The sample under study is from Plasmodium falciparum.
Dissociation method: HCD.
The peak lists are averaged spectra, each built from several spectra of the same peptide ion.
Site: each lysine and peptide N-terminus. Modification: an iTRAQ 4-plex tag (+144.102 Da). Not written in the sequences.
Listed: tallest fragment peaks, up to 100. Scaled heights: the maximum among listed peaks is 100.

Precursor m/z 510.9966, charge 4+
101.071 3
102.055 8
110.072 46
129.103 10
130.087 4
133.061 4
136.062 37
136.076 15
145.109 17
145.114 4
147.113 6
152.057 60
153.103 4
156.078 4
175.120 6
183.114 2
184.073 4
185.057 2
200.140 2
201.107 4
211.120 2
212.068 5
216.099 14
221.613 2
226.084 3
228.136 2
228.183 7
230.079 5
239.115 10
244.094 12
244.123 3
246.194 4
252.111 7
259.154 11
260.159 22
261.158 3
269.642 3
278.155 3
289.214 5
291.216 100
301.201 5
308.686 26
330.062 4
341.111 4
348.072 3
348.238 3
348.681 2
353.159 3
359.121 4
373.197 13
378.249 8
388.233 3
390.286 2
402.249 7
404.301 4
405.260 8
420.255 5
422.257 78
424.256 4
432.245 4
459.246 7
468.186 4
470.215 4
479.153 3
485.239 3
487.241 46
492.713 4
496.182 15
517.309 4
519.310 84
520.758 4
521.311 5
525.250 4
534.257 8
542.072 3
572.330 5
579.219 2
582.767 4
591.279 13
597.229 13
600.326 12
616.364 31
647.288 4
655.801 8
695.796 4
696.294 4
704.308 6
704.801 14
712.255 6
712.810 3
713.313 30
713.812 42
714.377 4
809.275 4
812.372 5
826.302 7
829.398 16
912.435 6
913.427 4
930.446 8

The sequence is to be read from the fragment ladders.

At charge 4+, a precursor m/z of 510.9966 gives a neutral mass of 2039.957 Da.

For the y series, read from the C-terminus and start from water plus a proton (19.018):
y1 291.216: +272.198 = K(+144.10)
y2 422.257: +131.041 = M
y3 519.310: +97.053 = P
y4 616.364: +97.054 = P
What is left from the last y ion to MH+: 1424.60 = unidentified residues

b series, N-terminal end first, starting from the mass of a proton (1.007):
b1 259.154: +258.147 = N with the terminal +144.10
b2 373.197: +114.043 = N
b3 487.241: +114.044 = N
b4 600.326: +113.085 = L/I
b6 829.398: +229.072 = a gap that could be D + N
b7 930.446: +101.048 = T

b 930.446 plus y 616.364 differs from the neutral mass plus two protons by 495.16 = unidentified residues

These singly charged ions give only part of the sequence: NNNL[229.072 Da]T[495.16 Da]PPMK. L is written for L/I.

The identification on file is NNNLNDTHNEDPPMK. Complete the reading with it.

- ND: calculated 229.070, observed 229.072
- HNED: calculated 495.171, observed 495.16
Its calculated mass is 2039.957 Da, and the precursor gives 2039.957.

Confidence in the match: 99%
Peak identities:
y1+: 291.216
y2+: 422.257
y3+: 519.310
y3++: 260.159
y4+: 616.364
y4++: 308.686
b1+: 259.154
b2+: 373.197
b3+: 487.241
b4+: 600.326
b6+: 829.398
b7+: 930.446
b8++: 534.257
b9++: 591.279
b10++: 655.801
b11++: 713.313
b3-NH3+: 470.215
b6-NH3+: 812.372
b7-H2O+: 912.435
b7-NH3+: 913.427
b8-H2O++: 525.250
b9-NH3++: 582.767
b10-NH3++: 647.288
b11-H2O++: 704.308
b11-NH3++: 704.801
a3+: 459.246
a4+: 572.330
internal-NL-CO: 200.140
internal-TH-CO: 211.120
internal-NE-CO: 216.099
internal-NE-H2O: 226.084
internal-NL: 228.136
internal-ND: 230.079
internal-TH: 239.115
internal-NE: 244.094
internal-HN: 252.111
internal-NED-H2O: 341.111
internal-THN: 353.159
internal-NED: 359.121
internal-NDTH: 468.186
internal-HNED: 496.182
Imm-E: 102.055
Imm-H: 110.072
whole tag: 145.109
b11++ iso1: 713.812